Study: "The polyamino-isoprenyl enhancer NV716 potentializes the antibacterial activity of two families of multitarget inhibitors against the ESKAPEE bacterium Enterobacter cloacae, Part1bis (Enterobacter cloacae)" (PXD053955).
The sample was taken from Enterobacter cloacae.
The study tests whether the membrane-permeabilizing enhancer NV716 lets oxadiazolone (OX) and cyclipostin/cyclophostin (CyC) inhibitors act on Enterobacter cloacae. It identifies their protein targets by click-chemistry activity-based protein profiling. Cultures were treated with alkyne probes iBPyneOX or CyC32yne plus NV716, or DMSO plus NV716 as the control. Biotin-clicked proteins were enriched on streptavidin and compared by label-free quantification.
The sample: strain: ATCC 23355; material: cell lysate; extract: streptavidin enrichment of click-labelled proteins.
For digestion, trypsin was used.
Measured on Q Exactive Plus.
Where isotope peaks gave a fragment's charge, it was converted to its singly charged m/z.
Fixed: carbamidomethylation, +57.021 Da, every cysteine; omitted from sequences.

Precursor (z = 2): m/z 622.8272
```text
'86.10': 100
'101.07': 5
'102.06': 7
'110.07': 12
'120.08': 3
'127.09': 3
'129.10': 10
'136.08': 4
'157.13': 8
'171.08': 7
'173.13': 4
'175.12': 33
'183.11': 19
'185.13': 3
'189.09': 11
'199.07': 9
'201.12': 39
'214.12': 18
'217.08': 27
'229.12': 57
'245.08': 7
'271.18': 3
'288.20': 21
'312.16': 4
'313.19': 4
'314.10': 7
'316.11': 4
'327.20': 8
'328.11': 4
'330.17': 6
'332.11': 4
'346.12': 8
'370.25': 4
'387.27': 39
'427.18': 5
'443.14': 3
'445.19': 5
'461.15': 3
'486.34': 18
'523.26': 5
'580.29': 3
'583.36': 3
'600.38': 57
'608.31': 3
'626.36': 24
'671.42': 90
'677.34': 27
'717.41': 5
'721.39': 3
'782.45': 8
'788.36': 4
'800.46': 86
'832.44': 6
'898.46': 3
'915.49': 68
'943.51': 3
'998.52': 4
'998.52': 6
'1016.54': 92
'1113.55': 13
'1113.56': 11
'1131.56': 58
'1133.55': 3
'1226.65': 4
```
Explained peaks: 175.12: y1, 288.20: y2, 387.27: y3, 486.34: y4, 600.38: y5, 671.42: y6, 800.46: y7, 915.49: y8, 1016.54: y9, 1131.56: y10, 229.12: b2, 330.17: b3, 445.19: b4, 271.18: y2-NH3, 370.25: y3-NH3, 583.36: y5-NH3, 782.45: y7-H2O, 898.46: y8-NH3, 998.52: y9-H2O, 1113.56: y10-H2O, 312.16: b3-H2O, 427.18: b4-H2O, 201.12: a2, 189.09: int. DT-CO, 199.07: int. DT-H2O, 214.12: int. NV, 217.08: int. DT, 245.08: int. DE, 313.19: int. NVV, 314.10: int. DTD-H2O, 316.11: int. DEA, 328.11: int. TDE-H2O, 332.11: int. DTD, 346.12: int. TDE, 461.15: int. DTDE, 86.10: Imm-L/I, 102.06: Imm-E
Best match: LDTDEANVVLR [firm, 99%]
Mods: none | Calculated monoisotopic mass: 1243.6408 Da | Bonds covered: 10 of 10 | From protein: RNA polymerase-associated protein RapA (rapA, A0A7H8U9C5) | Organism: Enterobacter cloacae | Observed mass: 1243.640 Da